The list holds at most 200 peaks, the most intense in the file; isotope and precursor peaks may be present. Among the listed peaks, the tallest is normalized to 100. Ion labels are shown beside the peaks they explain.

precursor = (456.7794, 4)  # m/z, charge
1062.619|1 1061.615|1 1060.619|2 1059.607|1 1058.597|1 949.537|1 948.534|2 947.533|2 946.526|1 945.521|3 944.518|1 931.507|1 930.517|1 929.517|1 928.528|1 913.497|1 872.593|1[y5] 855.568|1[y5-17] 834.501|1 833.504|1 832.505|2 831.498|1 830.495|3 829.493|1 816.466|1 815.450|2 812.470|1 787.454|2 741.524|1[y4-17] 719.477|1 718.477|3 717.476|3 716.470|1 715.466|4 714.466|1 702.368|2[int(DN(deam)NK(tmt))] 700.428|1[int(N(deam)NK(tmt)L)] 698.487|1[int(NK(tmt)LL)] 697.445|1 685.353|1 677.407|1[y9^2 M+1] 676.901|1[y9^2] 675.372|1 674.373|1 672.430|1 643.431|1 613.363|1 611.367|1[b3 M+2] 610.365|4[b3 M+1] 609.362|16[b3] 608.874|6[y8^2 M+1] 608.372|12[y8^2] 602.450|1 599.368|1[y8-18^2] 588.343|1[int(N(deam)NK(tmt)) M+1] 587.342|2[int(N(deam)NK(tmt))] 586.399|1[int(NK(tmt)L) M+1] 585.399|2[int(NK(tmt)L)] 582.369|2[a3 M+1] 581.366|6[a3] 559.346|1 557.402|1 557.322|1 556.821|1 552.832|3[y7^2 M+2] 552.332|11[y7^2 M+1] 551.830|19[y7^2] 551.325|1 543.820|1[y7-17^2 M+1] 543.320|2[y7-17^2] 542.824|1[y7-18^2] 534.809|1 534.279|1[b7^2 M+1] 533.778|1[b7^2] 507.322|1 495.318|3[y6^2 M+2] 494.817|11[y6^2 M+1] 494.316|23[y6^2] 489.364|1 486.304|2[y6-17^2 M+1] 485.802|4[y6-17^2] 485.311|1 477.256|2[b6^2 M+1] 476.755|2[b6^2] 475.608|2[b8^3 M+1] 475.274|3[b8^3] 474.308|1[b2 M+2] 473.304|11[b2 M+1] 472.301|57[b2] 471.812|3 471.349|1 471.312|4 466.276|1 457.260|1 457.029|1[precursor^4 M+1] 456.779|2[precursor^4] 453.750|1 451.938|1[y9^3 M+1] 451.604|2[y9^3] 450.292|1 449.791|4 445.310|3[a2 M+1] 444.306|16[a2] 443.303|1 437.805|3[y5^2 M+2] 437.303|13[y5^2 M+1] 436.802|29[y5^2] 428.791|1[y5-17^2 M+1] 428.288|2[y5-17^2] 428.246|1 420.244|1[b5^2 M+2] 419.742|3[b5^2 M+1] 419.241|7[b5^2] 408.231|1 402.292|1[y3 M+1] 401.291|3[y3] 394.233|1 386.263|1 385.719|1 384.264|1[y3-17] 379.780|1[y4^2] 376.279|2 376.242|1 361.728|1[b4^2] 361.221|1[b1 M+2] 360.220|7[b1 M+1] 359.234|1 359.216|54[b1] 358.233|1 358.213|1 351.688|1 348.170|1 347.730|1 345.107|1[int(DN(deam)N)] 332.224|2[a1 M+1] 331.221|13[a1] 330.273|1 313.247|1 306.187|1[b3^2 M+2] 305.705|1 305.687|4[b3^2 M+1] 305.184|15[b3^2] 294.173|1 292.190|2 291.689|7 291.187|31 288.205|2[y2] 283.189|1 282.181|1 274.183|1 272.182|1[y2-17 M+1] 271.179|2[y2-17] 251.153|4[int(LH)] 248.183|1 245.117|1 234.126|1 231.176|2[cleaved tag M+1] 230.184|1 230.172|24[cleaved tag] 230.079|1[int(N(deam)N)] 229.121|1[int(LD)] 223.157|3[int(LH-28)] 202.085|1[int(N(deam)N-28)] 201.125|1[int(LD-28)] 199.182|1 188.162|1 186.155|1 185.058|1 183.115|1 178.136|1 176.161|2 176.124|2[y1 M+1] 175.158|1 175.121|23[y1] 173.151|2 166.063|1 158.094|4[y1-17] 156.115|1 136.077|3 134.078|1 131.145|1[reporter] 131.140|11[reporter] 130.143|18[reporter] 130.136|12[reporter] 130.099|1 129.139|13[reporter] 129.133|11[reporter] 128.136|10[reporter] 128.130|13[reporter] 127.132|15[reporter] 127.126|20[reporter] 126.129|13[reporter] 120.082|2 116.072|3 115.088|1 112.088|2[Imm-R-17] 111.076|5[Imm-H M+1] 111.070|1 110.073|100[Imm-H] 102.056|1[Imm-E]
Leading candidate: (tmt)-ELHLDN(deam)NK(tmt)LLR, near certain
Theoretical neutral mass: 1823.0671 Da
Matched intensity: 82%
Cleavages seen: 10 of 10
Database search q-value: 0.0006
Neutral mass: 1823.088 Da

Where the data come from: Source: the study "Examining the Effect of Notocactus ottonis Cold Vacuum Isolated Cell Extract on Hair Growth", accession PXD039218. Sample conditions: organism: Mus musculus; material: skin; treatment: vehicle (propylene glycol, ethanol, water); time: 1 week; fraction: 4. Proteins were cut into peptides with trypsin. Acquisition: HCD on Q Exactive.